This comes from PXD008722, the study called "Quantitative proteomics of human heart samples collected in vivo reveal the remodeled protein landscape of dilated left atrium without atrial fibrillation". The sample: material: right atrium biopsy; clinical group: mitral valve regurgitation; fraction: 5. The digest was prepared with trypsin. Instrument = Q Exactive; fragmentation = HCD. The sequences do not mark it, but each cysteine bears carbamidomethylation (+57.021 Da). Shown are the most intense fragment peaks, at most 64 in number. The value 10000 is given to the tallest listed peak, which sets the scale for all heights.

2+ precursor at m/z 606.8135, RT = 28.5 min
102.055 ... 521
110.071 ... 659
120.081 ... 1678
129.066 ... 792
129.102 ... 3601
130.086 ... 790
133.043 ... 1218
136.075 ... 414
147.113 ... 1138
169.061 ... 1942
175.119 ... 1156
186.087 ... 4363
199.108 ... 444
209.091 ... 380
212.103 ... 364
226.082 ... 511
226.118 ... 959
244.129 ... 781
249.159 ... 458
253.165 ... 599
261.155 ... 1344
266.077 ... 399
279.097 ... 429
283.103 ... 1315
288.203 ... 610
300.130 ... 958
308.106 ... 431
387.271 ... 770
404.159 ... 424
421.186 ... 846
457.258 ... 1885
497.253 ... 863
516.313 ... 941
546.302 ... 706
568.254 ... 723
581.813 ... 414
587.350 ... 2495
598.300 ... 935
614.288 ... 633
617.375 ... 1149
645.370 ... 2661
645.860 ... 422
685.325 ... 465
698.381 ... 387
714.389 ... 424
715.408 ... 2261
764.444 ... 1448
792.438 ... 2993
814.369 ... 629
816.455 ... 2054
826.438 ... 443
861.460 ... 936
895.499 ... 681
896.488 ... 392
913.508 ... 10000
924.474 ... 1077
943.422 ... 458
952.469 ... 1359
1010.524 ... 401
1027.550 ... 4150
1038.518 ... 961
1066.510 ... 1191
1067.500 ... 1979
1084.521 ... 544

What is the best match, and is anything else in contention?
LREFVFCNK
Confidence in the match: firm

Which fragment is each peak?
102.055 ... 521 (imm E)
110.071 ... 659 (?)
120.081 ... 1678 (imm F)
129.066 ... 792 (?)
129.102 ... 3601 (y1-H2O+)
130.086 ... 790 (y1-NH3+)
133.043 ... 1218 (imm C(cam))
136.075 ... 414 (?)
147.113 ... 1138 (y1+)
169.061 ... 1942 (?)
175.119 ... 1156 (?)
186.087 ... 4363 (?)
199.108 ... 444 (?)
209.091 ... 380 (?)
212.103 ... 364 (?)
226.082 ... 511 (?)
226.118 ... 959 (?)
244.129 ... 781 (y2-NH3+)
249.159 ... 458 (?)
253.165 ... 599 (b2-NH3+)
261.155 ... 1344 (y2+)
266.077 ... 399 (?)
279.097 ... 429 (?)
283.103 ... 1315 (?)
288.203 ... 610 (?)
300.130 ... 958 (?)
308.106 ... 431 (?)
387.271 ... 770 (?)
404.159 ... 424 (y3-NH3+)
421.186 ... 846 (y3+)
457.258 ... 1885 (?)
497.253 ... 863 (?)
516.313 ... 941 (?)
546.302 ... 706 (b4+)
568.254 ... 723 (y4+)
581.813 ... 414 (?)
587.350 ... 2495 (?)
598.300 ... 935 (parent-NH3++)
614.288 ... 633 (?)
617.375 ... 1149 (a5+)
645.370 ... 2661 (b5+)
645.860 ... 422 (?)
685.325 ... 465 (?)
698.381 ... 387 (?)
714.389 ... 424 (?)
715.408 ... 2261 (?)
764.444 ... 1448 (a6+)
792.438 ... 2993 (b6+)
814.369 ... 629 (?)
816.455 ... 2054 (?)
826.438 ... 443 (?)
861.460 ... 936 (?)
895.499 ... 681 (?)
896.488 ... 392 (?)
913.508 ... 10000 (?)
924.474 ... 1077 (a7+)
943.422 ... 458 (?)
952.469 ... 1359 (b7+)
1010.524 ... 401 (?)
1027.550 ... 4150 (?)
1038.518 ... 961 (a8+)
1066.510 ... 1191 (b8+)
1067.500 ... 1979 (?)
1084.521 ... 544 (?)

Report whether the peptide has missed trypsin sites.
The missed-cleavage count is 1, with no cut after R2.

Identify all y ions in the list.
y1, y2, y3 and y4.